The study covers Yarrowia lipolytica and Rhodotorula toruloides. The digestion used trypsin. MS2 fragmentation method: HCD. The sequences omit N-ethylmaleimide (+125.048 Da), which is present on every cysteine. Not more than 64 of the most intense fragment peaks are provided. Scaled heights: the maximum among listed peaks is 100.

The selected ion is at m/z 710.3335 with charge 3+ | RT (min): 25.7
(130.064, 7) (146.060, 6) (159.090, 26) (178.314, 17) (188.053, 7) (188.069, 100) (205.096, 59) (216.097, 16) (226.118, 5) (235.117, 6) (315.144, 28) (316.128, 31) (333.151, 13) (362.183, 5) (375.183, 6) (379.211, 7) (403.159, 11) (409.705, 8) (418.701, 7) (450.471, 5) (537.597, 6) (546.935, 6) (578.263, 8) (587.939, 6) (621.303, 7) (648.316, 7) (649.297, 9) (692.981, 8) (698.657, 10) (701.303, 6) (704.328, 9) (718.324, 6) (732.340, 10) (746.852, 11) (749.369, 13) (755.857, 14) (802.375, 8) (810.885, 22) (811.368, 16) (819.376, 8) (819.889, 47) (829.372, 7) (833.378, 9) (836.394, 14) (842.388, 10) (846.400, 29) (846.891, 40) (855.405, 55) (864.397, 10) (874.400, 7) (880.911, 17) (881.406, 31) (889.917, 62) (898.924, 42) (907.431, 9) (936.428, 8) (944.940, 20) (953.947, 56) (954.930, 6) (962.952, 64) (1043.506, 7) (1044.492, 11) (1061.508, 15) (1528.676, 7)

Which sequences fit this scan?
QLHQNQSPQPHSQQASQW - 99%

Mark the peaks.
{"205.096": "y1", "333.151": "y2", "379.211": "b3", "621.303": "b5", "749.369": "b6", "375.183": "b6^2", "836.394": "b7", "418.701": "b7^2", "1061.508": "b9", "648.316": "b11^2", "755.857": "b13^2", "819.889": "b14^2", "855.405": "b15^2", "898.924": "b16^2", "962.952": "b17^2", "315.144": "y2-H2O", "316.128": "y2-NH3", "403.159": "y3-NH3", "362.183": "b3-NH3", "732.340": "b6-NH3", "819.376": "b7-NH3", "409.705": "b7-H2O^2", "1043.506": "b9-H2O", "1044.492": "b9-NH3", "746.852": "b13-H2O^2", "810.885": "b14-H2O^2", "811.368": "b14-NH3^2", "846.400": "b15-H2O^2", "846.891": "b15-NH3^2", "889.917": "b16-H2O^2", "953.947": "b17-H2O^2", "704.328": "prec-H2O^3", "216.097": "internal QS", "226.118": "internal PQ", "235.117": "internal PH", "578.263": "internal PHSQQ", "159.090": "imm(W)"}

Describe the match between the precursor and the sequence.
From the calculated m/z, 710.3351, an error of -2.2 ppm follows.

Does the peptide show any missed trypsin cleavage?
Zero missed sites.